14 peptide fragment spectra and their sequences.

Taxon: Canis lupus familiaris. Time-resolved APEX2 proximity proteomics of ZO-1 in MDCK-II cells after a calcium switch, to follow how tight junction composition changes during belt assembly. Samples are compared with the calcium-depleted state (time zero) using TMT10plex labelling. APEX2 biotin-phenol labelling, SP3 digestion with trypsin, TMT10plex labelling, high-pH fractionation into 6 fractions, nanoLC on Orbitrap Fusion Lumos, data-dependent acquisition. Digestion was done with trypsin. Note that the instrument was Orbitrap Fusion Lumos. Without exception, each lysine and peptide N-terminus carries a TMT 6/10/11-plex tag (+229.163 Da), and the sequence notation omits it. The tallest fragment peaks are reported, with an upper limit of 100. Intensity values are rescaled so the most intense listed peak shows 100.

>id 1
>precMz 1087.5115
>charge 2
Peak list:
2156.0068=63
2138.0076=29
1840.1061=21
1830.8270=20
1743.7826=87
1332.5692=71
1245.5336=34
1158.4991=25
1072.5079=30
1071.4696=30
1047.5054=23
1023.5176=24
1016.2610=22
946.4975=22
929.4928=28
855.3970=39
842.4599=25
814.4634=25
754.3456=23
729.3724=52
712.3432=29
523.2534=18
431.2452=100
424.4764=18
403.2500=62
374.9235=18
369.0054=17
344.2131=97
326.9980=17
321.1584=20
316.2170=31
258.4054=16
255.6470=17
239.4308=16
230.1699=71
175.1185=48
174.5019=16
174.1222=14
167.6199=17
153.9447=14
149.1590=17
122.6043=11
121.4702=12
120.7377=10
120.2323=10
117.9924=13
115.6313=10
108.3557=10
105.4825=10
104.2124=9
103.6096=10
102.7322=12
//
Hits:
* NSPSNLSSSSETGSGGGTYR (0.99)
Formula: C84[13C]4H141N26[15N]O37
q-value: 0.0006
Protein: Signal induced proliferation associated 1 like 1 (SIPA1L1, A0A8I3N1R9)
Organism: Canis lupus
Neutral mass: 2173.008 Da
Stretches of unproven order: P3-N5, S10-E11, G13-Y19
Peak assignments:
* 175.1185 = y1
* 230.1699 = tag ion
* 316.2170 = a1
* 321.1584 = y2-NH3
* 344.2131 = b1
* 403.2500 = a2
* 431.2452 = b2
* 712.3432 = b5-NH3
* 729.3724 = b5
* 754.3456 = y8
* 814.4634 = a6
* 842.4599 = b6
* 855.3970 = y9
* 929.4928 = b7
* 1071.4696 = y11
* 1158.4991 = y12
* 1245.5336 = y13
* 1332.5692 = y14
* 1743.7826 = y18
* 1830.8270 = y19

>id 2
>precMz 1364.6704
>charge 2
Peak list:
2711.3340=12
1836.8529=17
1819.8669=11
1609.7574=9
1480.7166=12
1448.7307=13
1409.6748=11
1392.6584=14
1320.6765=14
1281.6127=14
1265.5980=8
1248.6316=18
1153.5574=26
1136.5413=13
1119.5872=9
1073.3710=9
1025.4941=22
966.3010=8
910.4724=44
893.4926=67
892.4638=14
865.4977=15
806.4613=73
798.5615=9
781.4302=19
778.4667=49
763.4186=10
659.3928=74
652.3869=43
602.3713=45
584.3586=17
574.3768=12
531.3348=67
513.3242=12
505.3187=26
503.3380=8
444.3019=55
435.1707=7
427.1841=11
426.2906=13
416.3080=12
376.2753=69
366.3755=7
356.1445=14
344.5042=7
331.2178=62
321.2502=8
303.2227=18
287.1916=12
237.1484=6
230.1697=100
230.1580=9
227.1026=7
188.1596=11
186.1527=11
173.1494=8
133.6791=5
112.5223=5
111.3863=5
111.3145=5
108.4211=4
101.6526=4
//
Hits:
* TLSAGFSPEEAQQQDEEFEK (0.99)
Formula: C113[13C]8H184N26[15N]2O43
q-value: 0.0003
Neutral mass: 2727.326 Da
Stretches of unproven order: P8-E9
Peak assignments:
* 227.1026 = internal-PE
* 230.1697 = tag ion
* 303.2227 = a1
* 331.2178 = b1
* 356.1445 = internal-PEE
* 376.2753 = y1
* 416.3080 = a2
* 426.2906 = b2-H2O
* 427.1841 = internal-PEEA
* 444.3019 = b2
* 503.3380 = a3
* 505.3187 = y2
* 513.3242 = b3-H2O
* 531.3348 = b3
* 574.3768 = a4
* 584.3586 = b4-H2O
* 602.3713 = b4
* 652.3869 = y3
* 659.3928 = b5
* 763.4186 = y4-H2O
* 778.4667 = a6
* 781.4302 = y4
* 806.4613 = b6
* 865.4977 = a7
* 892.4638 = y5-H2O
* 893.4926 = b7
* 910.4724 = y5
* 1025.4941 = y6
* 1119.5872 = b9
* 1136.5413 = y7-NH3
* 1153.5574 = y7
* 1248.6316 = b10
* 1281.6127 = y8
* 1392.6584 = y9-NH3
* 1409.6748 = y9
* 1480.7166 = y10
* 1609.7574 = y11

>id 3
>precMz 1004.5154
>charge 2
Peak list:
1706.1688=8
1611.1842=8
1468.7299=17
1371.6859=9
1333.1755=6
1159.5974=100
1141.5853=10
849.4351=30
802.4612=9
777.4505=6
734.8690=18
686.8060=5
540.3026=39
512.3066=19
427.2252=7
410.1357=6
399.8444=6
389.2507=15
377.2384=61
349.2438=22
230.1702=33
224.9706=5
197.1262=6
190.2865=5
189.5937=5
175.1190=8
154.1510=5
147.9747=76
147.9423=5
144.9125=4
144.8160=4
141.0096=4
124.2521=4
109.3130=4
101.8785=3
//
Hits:
* FYPPDPSQLTEDLTR (0.90)
Formula: C88[13C]4H139N20[15N]O29
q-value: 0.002
Protein: Protein 4.1 (EPB41L2, A0A8C0Q4T3)
Organism: Canis lupus
Neutral mass: 2007.016 Da
Stretches of unproven order: P4-D5, P6-D12, L13-T14
Peak assignments:
* 175.1190 = y1
* 230.1702 = tag ion
* 349.2438 = a1
* 377.2384 = b1
* 389.2507 = y3
* 512.3066 = a2
* 540.3026 = b2
* 734.8690 = y13²⁺
* 849.4351 = b5
* 1141.5853 = y10-H2O
* 1159.5974 = y10
* 1371.6859 = y12
* 1468.7299 = y13

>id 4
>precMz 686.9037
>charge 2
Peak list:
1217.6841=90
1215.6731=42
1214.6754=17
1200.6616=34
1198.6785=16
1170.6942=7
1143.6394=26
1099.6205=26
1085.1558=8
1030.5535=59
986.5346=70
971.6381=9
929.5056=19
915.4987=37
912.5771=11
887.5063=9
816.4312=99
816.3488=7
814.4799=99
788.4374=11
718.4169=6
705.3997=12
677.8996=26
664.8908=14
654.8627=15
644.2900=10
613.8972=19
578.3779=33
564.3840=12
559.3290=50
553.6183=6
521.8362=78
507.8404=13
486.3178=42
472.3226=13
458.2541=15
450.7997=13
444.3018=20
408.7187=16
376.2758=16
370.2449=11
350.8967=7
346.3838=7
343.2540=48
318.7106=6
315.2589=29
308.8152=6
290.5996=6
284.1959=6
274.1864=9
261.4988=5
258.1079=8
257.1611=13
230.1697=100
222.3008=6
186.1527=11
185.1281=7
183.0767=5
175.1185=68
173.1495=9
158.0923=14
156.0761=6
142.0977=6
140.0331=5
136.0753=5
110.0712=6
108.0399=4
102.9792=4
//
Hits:
* LTDEQVALVR (0.99)
Formula: C57[13C]4H106N15[15N]O19
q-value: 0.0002
Neutral mass: 1371.793 Da
Stretches of unproven order: E4-Q5
Peak assignments:
* 158.0923 = y1-NH3
* 175.1185 = y1
* 185.1281 = internal-AL
* 230.1697 = tag ion
* 257.1611 = y2-NH3
* 258.1079 = internal-EQ
* 274.1864 = y2
* 284.1959 = internal-VAL
* 315.2589 = a1
* 343.2540 = b1
* 370.2449 = y3-NH3
* 444.3018 = b2
* 559.3290 = b3
* 677.8996 = parent-H2O²⁺
* 788.4374 = a5
* 814.4799 = y7
* 816.4312 = b5
* 887.5063 = a6
* 915.4987 = b6
* 929.5056 = y8
* 986.5346 = b7
* 1030.5535 = y9
* 1099.6205 = b8
* 1170.6942 = a9
* 1198.6785 = b9

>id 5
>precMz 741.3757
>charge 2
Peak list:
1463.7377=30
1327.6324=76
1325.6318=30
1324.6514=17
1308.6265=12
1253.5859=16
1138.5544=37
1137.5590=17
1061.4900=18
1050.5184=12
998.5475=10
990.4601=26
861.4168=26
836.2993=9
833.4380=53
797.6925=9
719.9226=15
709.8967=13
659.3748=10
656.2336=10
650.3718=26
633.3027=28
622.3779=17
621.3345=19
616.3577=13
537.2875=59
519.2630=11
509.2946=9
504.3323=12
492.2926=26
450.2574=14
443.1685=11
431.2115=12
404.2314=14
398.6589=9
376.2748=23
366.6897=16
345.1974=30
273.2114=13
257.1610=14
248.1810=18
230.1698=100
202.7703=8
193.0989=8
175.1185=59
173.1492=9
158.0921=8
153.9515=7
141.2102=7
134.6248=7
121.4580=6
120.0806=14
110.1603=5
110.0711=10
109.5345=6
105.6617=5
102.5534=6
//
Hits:
* DSSNVEEAFVR (0.99)
Formula: C60[13C]4H101N16[15N]O23
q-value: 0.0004
Protein: Ras-related protein Rab-43 (RAB43, A0A8C0TZ03)
Organism: Canis lupus
Neutral mass: 1480.737 Da
Stretches of unproven order: V5-E6, F9-V10
Peak assignments:
* 120.0806 = immonium F
* 158.0921 = y1-NH3
* 175.1185 = y1
* 230.1698 = tag ion
* 257.1610 = y2-NH3
* 345.1974 = b1
* 366.6897 = y6-H2O²⁺
* 404.2314 = a2
* 492.2926 = y4
* 519.2630 = b3
* 621.3345 = y5
* 633.3027 = b4
* 861.4168 = b6
* 990.4601 = b7
* 1050.5184 = y9
* 1061.4900 = b8
* 1137.5590 = y10

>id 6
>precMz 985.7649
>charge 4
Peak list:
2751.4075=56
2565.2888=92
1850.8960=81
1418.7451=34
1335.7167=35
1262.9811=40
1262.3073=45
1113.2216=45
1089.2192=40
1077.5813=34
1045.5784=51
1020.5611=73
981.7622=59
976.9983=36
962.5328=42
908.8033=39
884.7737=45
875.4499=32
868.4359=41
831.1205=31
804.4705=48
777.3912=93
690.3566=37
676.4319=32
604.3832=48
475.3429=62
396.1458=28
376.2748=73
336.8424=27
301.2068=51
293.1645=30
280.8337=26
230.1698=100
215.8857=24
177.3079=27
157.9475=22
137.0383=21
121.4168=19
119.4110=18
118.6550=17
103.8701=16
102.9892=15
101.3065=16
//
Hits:
* ALLGFSSDVTDREDDKNQDSVINGTEAEVK (0.90)
Formula: C159[13C]12H278N41[15N]3O61
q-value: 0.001
Protein: Striatin (STRN, A0A8C0MD77)
Organism: Canis lupus
Neutral mass: 3939.030 Da
Stretches of unproven order: L2-D8, V9-D11, R12-D14, K16-D19, I22-N23, G24-T25
Peak assignments:
* 230.1698 = tag ion
* 301.2068 = b1
* 376.2748 = y1
* 475.3429 = y2
* 604.3832 = y3
* 804.4705 = y5
* 868.4359 = b14²⁺
* 884.7737 = b20³⁺
* 962.5328 = y7
* 1020.5611 = b8
* 1045.5784 = y15²⁺
* 1089.2192 = b26³⁺
* 1335.7167 = b11
* 1850.8960 = b15
* 2565.2888 = b19
* 2751.4075 = b21

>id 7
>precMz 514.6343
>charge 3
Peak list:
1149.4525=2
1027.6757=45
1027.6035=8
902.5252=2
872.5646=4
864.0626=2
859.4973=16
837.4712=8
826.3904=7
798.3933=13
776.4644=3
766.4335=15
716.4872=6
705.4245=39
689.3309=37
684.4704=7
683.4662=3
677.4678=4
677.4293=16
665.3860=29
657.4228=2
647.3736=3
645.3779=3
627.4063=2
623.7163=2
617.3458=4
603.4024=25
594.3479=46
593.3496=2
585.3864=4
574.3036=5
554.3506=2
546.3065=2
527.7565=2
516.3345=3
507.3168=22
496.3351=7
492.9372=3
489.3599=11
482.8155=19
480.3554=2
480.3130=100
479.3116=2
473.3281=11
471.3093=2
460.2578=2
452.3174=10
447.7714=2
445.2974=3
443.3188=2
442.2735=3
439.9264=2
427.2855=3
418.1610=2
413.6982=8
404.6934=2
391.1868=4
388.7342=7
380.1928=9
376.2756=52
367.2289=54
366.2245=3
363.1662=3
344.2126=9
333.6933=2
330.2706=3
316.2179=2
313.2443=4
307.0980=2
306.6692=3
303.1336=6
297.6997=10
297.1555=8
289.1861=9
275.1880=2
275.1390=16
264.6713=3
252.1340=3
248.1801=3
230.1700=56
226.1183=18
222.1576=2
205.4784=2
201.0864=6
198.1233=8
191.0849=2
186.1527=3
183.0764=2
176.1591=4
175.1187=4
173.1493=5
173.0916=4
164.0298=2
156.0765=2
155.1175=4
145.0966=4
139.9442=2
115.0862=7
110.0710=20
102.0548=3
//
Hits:
* HIPQATASMK (0.99)
Formula: C62[13C]8H118N16[15N]2O18S
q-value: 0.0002
Neutral mass: 1540.881 Da
Stretches of unproven order: none
Peak assignments:
* 110.0710 = immonium H
* 145.0966 = internal-AT-CO
* 173.0916 = internal-AT
* 198.1233 = internal-PQ-CO
* 226.1183 = internal-PQ
* 230.1700 = tag ion
* 289.1861 = b3²⁺
* 297.1555 = internal-PQA
* 344.2126 = b4-H2O²⁺
* 367.2289 = b1
* 376.2756 = y1
* 388.7342 = b5²⁺
* 452.3174 = a2
* 480.3130 = b2
* 507.3168 = y2
* 594.3479 = y3
* 647.3736 = y4-H2O
* 665.3860 = y4
* 677.4293 = a4
* 705.4245 = b4
* 766.4335 = y5
* 776.4644 = b5
* 837.4712 = y6
* 859.4973 = b6-H2O

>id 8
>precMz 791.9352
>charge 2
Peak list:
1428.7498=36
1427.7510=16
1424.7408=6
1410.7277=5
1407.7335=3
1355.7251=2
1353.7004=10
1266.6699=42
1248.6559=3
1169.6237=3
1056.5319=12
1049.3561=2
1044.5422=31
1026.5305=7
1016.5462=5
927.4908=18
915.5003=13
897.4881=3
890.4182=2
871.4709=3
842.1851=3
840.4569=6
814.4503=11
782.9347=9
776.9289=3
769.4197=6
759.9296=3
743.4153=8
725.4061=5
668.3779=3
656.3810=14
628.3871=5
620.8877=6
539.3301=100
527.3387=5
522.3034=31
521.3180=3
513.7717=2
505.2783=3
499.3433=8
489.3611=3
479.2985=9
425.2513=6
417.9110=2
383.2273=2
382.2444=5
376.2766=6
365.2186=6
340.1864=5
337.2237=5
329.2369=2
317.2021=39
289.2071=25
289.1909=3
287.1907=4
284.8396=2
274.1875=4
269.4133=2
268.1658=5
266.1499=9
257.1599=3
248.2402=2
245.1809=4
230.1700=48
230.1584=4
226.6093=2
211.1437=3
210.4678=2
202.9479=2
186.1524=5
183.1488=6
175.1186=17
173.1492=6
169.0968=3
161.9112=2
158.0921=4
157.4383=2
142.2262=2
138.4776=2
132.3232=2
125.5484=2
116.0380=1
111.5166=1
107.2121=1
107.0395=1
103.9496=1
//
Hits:
* SPIESATEPPAVR (0.99)
Formula: C66[13C]4H116N17[15N]O23
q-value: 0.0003
Protein: SEC24 homolog C, COPII coat complex component (SEC24C, A0A8P0NGQ2)
Organism: Canis lupus
Neutral mass: 1581.856 Da
Stretches of unproven order: P9-A11
Peak assignments:
* 158.0921 = y1-NH3
* 169.0968 = internal-PA
* 175.1186 = y1
* 183.1488 = internal-PI-CO
* 211.1437 = internal-PI
* 230.1700 = tag ion
* 257.1599 = y2-NH3
* 266.1499 = internal-PPA
* 268.1658 = internal-PAV
* 274.1875 = y2
* 289.2071 = a1
* 317.2021 = b1
* 340.1864 = internal-PIE
* 365.2186 = internal-PPAV
* 425.2513 = y4-NH3
* 499.3433 = a3
* 522.3034 = y5-NH3
* 527.3387 = b3
* 539.3301 = y5
* 628.3871 = a4
* 656.3810 = b4
* 668.3779 = y6
* 725.4061 = b5-H2O
* 743.4153 = b5
* 769.4197 = y7
* 782.9347 = parent-H2O²⁺
* 814.4503 = b6
* 840.4569 = y8
* 897.4881 = b7-H2O
* 915.5003 = b7
* 927.4908 = y9
* 1016.5462 = a8
* 1026.5305 = b8-H2O
* 1044.5422 = b8
* 1056.5319 = y10
* 1169.6237 = y11
* 1248.6559 = y12-H2O
* 1266.6699 = y12

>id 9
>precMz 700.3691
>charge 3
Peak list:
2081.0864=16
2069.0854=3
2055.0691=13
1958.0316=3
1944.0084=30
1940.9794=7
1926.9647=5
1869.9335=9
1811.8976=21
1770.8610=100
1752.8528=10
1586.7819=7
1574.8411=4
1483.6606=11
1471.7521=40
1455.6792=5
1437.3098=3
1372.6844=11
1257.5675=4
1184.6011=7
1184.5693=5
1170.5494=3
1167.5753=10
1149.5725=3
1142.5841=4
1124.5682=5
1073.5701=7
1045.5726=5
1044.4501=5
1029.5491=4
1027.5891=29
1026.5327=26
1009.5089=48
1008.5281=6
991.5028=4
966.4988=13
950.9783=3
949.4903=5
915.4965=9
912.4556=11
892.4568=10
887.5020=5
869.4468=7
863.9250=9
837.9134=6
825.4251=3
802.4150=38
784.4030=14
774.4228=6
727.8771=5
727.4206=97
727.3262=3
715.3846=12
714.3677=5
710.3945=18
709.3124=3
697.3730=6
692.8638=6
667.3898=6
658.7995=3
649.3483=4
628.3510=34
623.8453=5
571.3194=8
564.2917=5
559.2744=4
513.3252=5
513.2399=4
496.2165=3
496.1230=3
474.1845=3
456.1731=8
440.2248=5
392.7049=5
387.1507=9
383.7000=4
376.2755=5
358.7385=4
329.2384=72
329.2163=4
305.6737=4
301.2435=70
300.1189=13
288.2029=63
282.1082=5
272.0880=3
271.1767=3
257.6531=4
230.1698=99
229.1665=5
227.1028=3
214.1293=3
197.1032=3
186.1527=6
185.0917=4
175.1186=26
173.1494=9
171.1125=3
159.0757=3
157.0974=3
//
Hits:
* VPSDSSLGTPSDGRPELR (0.98)
Formula: C85[13C]4H148N25[15N]O32
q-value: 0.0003
Protein: Thyroid hormone receptor interactor 10 (TRIP10, A0A8C0Z5V5)
Organism: Canis lupus
Neutral mass: 2098.085 Da
Stretches of unproven order: P2-S3, P10-D12, G13-R14, P15-E16
Peak assignments:
* 157.0974 = internal-PS-CO
* 159.0757 = internal-GT
* 171.1125 = internal-LG
* 175.1186 = y1
* 185.0917 = internal-PS
* 214.1293 = internal-GR
* 227.1028 = internal-PE
* 230.1698 = tag ion
* 257.6531 = y4²⁺
* 271.1767 = y2-NH3
* 282.1082 = internal-PSD-H2O
* 288.2029 = y2
* 300.1189 = internal-PSD
* 301.2435 = a1
* 329.2384 = b1
* 387.1507 = internal-PSDS
* 440.2248 = internal-GRPE
* 474.1845 = internal-PSDSS
* 513.2399 = internal-PSDGR
* 513.3252 = b3
* 564.2917 = y10²⁺
* 628.3510 = b4
* 649.3483 = y12²⁺
* 692.8638 = y13²⁺
* 697.3730 = b5-H2O
* 710.3945 = y6-NH3
* 715.3846 = b5
* 727.4206 = y6
* 774.4228 = a6
* 784.4030 = b6-H2O
* 802.4150 = b6
* 825.4251 = y7-NH3
* 887.5020 = a7
* 912.4556 = y8-NH3
* 915.4965 = b7
* 1008.5281 = y9-H2O
* 1009.5089 = y9-NH3
* 1026.5327 = y9
* 1045.5726 = a9
* 1073.5701 = b9
* 1167.5753 = y11-NH3
* 1184.6011 = y11
* 1372.6844 = b12
* 1471.7521 = y14
* 1586.7819 = y15
* 1752.8528 = y17-H2O
* 1770.8610 = y17
* 1811.8976 = b16

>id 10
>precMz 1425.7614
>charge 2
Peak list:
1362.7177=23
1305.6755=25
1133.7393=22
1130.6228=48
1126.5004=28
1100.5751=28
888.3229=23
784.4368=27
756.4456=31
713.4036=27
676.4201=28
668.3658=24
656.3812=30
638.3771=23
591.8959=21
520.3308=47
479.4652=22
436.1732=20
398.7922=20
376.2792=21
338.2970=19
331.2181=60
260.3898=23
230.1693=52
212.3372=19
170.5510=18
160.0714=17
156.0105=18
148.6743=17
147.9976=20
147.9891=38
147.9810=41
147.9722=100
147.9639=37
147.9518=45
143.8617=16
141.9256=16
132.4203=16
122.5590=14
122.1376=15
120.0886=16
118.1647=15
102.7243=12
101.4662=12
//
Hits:
* TPVEGAQTSVYLASSPEVEGVSGK (0.90)
Formula: C119[13C]8H206N28[15N]2O43
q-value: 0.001
Neutral mass: 2849.508 Da
Stretches of unproven order: P2-E4, Q7-S9, V10-Y11, L12-S15, P16-E19, G20-V21, S22-G23
Peak assignments:
* 230.1693 = tag ion
* 331.2181 = b1
* 376.2792 = y1
* 520.3308 = y3
* 638.3771 = b4-H2O
* 656.3812 = b4
* 676.4201 = y5
* 713.4036 = b5
* 756.4456 = a6
* 784.4368 = b6
* 1100.5751 = b9
* 1130.6228 = y9
* 1362.7177 = b11

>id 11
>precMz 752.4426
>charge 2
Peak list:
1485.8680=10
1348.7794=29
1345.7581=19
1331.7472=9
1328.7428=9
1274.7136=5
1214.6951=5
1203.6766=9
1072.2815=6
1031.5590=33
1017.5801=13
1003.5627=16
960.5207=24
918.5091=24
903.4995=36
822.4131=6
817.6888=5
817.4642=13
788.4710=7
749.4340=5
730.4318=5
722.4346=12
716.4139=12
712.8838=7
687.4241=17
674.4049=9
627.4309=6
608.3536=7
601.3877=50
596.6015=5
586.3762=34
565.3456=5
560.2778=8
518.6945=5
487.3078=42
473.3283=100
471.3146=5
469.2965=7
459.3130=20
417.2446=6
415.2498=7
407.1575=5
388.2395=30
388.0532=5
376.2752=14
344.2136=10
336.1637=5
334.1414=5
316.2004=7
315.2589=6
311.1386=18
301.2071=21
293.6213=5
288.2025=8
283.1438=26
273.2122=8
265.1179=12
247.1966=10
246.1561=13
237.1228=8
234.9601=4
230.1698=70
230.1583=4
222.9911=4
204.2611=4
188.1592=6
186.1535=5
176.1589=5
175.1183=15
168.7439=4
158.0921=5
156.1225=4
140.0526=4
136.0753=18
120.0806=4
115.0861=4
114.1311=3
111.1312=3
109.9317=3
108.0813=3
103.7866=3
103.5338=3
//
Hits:
* ASVVTTDGAPK (0.99)
Formula: C60[13C]8H116N14[15N]2O21
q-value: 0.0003
Protein: Signal induced proliferation associated 1 like 1 (SIPA1L1, A0A8I3N1R9)
Organism: Canis lupus
Neutral mass: 1502.871 Da
Stretches of unproven order: none
Peak assignments:
* 230.1698 = tag ion
* 273.2122 = a1
* 301.2071 = b1
* 376.2752 = y1
* 388.2395 = b2
* 459.3130 = a3
* 469.2965 = b3-H2O
* 473.3283 = y2
* 487.3078 = b3
* 586.3762 = b4
* 601.3877 = y4
* 687.4241 = b5
* 716.4139 = y5
* 788.4710 = b6
* 817.4642 = y6
* 903.4995 = b7
* 918.5091 = y7
* 960.5207 = b8
* 1003.5627 = a9
* 1017.5801 = y8
* 1031.5590 = b9
* 1203.6766 = y10

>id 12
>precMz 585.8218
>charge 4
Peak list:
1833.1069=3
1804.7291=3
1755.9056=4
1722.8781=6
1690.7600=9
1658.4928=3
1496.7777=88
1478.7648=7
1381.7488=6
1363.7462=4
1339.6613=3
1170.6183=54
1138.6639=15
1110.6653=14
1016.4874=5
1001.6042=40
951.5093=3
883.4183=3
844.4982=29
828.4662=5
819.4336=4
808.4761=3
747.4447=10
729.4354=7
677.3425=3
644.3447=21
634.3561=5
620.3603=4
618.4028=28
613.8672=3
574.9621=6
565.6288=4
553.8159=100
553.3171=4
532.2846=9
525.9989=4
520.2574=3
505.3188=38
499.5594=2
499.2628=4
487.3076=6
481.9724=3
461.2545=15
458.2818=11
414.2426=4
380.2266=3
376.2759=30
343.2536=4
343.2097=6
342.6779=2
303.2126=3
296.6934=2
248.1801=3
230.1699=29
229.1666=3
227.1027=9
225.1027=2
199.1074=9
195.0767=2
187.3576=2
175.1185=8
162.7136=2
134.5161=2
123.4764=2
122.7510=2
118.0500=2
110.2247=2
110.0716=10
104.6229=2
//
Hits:
* LDADKHENDPELEK (0.99)
Formula: C93[13C]12H169N22[15N]3O34
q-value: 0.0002
Protein: Acireductone dioxygenase (ADI1, A0A8C0SQP8)
Organism: Canis lupus
Neutral mass: 2339.258 Da
Stretches of unproven order: A3-D4
Peak assignments:
* 110.0716 = immonium H
* 199.1074 = internal-PE-CO
* 227.1027 = internal-PE
* 230.1699 = tag ion
* 343.2536 = b1
* 376.2759 = y1
* 380.2266 = b6³⁺
* 414.2426 = y5-NH3²⁺
* 458.2818 = b2
* 461.2545 = b8³⁺
* 487.3076 = y2-H2O
* 505.3188 = y2
* 574.9621 = b11³⁺
* 618.4028 = y3
* 634.3561 = b7²⁺
* 644.3447 = b4
* 729.4354 = y4-H2O
* 747.4447 = y4
* 844.4982 = y5
* 1001.6042 = b5
* 1110.6653 = a6
* 1138.6639 = b6
* 1339.6613 = y9
* 1363.7462 = b8-H2O
* 1381.7488 = b8
* 1478.7648 = b9-H2O
* 1496.7777 = b9
* 1722.8781 = b11

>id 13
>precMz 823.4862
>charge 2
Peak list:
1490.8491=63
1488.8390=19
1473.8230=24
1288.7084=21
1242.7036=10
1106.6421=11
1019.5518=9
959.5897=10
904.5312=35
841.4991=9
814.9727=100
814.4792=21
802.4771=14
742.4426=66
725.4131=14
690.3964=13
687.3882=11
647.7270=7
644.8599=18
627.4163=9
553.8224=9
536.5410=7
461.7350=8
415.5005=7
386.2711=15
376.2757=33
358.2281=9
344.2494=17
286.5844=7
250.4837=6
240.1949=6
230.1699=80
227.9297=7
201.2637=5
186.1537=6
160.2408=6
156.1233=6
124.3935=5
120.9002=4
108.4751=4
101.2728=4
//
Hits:
* RQLDTLGQEK (0.95)
Formula: C65[13C]8H126N18[15N]2O22
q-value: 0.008
Protein: Keratin, type II cytoskeletal 8 (KRT8, A0A8C0TLW9)
Organism: Canis lupus
Neutral mass: 1644.958 Da
Stretches of unproven order: Q2-L3, T5-L6, G7-E9
Peak assignments:
* 230.1699 = tag ion
* 376.2757 = y1
* 386.2711 = b1
* 627.4163 = b3
* 690.3964 = y4
* 725.4131 = b4-NH3
* 742.4426 = b4
* 814.4792 = parent-H2O²⁺
* 814.9727 = parent-NH3²⁺
* 904.5312 = y6
* 1019.5518 = y7
* 1242.7036 = y9-H2O

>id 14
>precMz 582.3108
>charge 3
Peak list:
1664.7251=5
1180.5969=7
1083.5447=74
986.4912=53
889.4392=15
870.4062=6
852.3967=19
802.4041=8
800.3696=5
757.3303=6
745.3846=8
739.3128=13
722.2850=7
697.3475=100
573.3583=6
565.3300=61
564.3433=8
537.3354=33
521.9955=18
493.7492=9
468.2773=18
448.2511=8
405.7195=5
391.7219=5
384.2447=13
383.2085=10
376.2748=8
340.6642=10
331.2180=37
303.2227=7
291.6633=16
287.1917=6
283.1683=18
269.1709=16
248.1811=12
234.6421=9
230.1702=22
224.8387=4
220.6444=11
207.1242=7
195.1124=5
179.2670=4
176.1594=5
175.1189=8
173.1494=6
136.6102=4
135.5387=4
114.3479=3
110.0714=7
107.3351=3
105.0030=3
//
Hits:
* TPHPPPSGPAEVSSR (0.99)
Formula: C73[13C]4H122N21[15N]O24
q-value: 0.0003
Protein: Rho guanine nucleotide exchange factor 5 (ARHGEF5, A0A8I3NLA3)
Organism: Canis lupus
Neutral mass: 1743.911 Da
Stretches of unproven order: P2-H3, P9-E11, V12-S14
Peak assignments:
* 110.0714 = immonium H
* 175.1189 = y1
* 195.1124 = internal-PP
* 230.1702 = tag ion
* 283.1683 = b3²⁺
* 303.2227 = a1
* 331.2180 = b1
* 448.2511 = y4
* 493.7492 = y10²⁺
* 537.3354 = a3
* 565.3300 = b3
* 745.3846 = y7
* 802.4041 = y8
* 889.4392 = y9
* 986.4912 = y10
* 1083.5447 = y11
* 1180.5969 = y12